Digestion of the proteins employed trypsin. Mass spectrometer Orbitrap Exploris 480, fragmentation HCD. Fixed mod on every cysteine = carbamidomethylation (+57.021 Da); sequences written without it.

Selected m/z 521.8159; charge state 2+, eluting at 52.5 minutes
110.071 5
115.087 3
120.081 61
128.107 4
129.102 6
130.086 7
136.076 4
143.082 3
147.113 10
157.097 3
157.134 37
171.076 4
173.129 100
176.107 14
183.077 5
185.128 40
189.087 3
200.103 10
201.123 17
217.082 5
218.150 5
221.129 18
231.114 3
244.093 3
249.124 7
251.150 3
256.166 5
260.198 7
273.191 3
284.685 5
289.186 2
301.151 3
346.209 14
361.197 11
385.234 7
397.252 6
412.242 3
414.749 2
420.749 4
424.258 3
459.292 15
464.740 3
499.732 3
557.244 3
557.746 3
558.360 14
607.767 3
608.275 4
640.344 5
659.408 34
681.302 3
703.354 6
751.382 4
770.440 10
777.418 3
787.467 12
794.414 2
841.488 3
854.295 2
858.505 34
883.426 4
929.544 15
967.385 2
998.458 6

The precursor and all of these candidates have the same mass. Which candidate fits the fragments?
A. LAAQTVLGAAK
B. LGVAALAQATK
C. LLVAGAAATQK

Option: A; peptide: LAAQTVLGAAK. Matched ions (b and y): 12 for A, 2 for B and 2 for C.

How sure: 99%
What each peak is: 147.11 [y1], 218.15 [y2], 289.19 [y3], 346.21 [y4], 459.29 [y5], 558.36 [y6], 659.41 [y7], 787.47 [y8], 858.51 [y9], 929.54 [y10], 185.13 [b2], 256.17 [b3], 129.10 [y1-H2O], 130.09 [y1-NH3], 201.12 [y2-NH3], 770.44 [y8-NH3], 385.23 [y8-H2O(2+)], 420.75 [y9-H2O(2+)], 157.13 [a2], 115.09 [int. AA-CO], 143.08 [int. AA], 200.10 [int. AQ], 301.15 [int. AQT]